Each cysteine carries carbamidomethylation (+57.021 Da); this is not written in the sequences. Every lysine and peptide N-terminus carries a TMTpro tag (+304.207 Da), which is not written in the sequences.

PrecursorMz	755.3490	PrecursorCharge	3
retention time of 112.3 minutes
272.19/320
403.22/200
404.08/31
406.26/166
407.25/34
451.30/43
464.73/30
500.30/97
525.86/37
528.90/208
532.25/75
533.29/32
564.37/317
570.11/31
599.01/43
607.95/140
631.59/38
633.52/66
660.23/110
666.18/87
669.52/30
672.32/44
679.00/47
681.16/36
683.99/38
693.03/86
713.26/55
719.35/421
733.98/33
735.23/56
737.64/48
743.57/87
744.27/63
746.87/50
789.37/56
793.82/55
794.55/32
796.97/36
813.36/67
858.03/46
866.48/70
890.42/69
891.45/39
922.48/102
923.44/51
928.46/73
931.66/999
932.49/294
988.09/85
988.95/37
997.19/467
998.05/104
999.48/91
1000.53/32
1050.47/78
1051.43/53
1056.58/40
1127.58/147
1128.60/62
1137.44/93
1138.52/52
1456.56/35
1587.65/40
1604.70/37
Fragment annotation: 272.19 y(2) +PR; 403.22 y(3) +M; 532.25 y(4) +E; 660.23 y(5) +Q; 789.37 y(6) +E; 890.42 y(7) +T; 1050.47 y(8) +C; 525.86 y(8)^2; 1137.44 y(9) +S; 633.52 y(11)^2 +GA; 406.26 b(1) +T; 813.36 b(4) +PYF; 928.46 b(5) +D; 999.48 b(6) +A; 500.30 b(6)^2; 1056.58 b(7) +G; 528.90 b(7)^2; 1127.58 b(8) +A; 564.37 b(8)^2; 607.95 b(9)^2 +S; 1604.70 b(12) +CTE; 931.66 b(14)^2 +QE; 997.19 b(15)^2 +M; 679.00 b(10)-H2O^2; 793.82 b(12)-H2O^2; 858.03 b(13)-H2O^2; 922.48 b(14)-H2O^2; 988.09 b(15)-H2O^2; 404.08 y(3)+i; 407.25 b(1)+i; 533.29 y(4)+i; 891.45 y(7)+i; 1000.53 b(6)+i; 1051.43 y(8)+i; 1128.60 b(8)+i; 1138.52 y(9)+i
Putative IDs:
* TPYFDAGASCTEQEMPR (near certain, 99%)
Modified residues: only the fixed ones | Molecular formula: C90[13C]7H147N23[15N]2O33S2 | Calculated mass: 2263.0210 Da | Precursor mass error: +1.8 ppm | Explained intensity: 70% | Bond coverage: 13 of 16 | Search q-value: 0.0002 | Organism: Homo sapiens

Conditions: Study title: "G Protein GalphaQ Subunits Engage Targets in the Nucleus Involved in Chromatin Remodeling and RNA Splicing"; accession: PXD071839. Organism of origin: Homo sapiens. Proximity labeling screen to identify signaling partners of the G protein alpha subunit Galphaq in HEK293A cells using TurboID fused to wild-type or constitutively active (Q209L) Galphaq, with a plasma membrane-targeted TurboID-CaaX as a non-specific control, each in triplicate. Biotinylated proteins were captured by streptavidin and quantified by TMT10plex multiplexed LC-MS/MS. Conditions of this sample: strain: HEK293A; material: cells; extract: streptavidin pulldown of biotinylated proteins; multiplexed conditions: Galphaq(Q209L)-TurboID, Galphaq(wild type)-TurboID, TurboID-CaaX control. Digest: trypsin. Instrument = Orbitrap Fusion; fragmentation = CID. Fragment m/z values are accurate only to about 0.5.